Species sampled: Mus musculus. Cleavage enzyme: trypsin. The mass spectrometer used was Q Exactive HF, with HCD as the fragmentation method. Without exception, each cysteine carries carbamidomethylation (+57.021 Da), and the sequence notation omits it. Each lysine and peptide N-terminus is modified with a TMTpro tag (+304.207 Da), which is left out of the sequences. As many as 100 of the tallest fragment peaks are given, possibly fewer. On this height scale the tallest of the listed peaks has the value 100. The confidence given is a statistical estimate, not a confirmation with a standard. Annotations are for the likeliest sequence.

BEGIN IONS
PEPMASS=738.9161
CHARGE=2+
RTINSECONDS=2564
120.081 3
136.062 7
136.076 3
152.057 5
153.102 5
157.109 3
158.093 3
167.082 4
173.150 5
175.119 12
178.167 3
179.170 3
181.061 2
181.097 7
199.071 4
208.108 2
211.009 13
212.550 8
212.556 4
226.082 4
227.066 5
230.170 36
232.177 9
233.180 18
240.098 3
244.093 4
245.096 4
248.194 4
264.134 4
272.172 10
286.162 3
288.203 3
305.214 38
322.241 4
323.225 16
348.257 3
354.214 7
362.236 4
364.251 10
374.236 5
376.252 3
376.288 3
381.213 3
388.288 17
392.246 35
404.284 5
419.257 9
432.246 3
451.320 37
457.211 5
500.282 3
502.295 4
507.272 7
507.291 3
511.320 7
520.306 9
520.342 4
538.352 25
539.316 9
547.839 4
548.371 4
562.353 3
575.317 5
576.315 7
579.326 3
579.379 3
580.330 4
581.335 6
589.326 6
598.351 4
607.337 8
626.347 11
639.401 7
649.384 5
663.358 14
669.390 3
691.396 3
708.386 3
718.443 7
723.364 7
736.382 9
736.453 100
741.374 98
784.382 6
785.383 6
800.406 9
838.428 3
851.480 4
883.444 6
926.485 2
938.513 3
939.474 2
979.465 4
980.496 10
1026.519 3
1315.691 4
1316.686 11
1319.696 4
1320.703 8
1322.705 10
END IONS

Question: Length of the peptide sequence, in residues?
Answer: It contains 8 residues.

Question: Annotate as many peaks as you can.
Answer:
- F immonium, 120.081
- whole tag, 305.214
- a1, 364.251
- b1, 392.246
- y1, 451.320
- a2, 511.320
- y2-H2O, 520.342
- y2, 538.352
- b2, 539.316
- a3, 598.351
- b3, 626.347
- y3, 639.401
- y4-H2O, 718.443
- b4-H2O, 723.364
- y4, 736.453
- b4, 741.374
- b5, 838.428
- y5, 851.480
- y6, 938.513
- b6, 939.474

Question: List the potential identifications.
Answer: SFSDPTSK, probability 0.99

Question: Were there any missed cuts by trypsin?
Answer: Missed sites: 0.

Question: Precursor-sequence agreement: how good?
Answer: Error in ppm: +4.0 (calculated m/z 738.9131).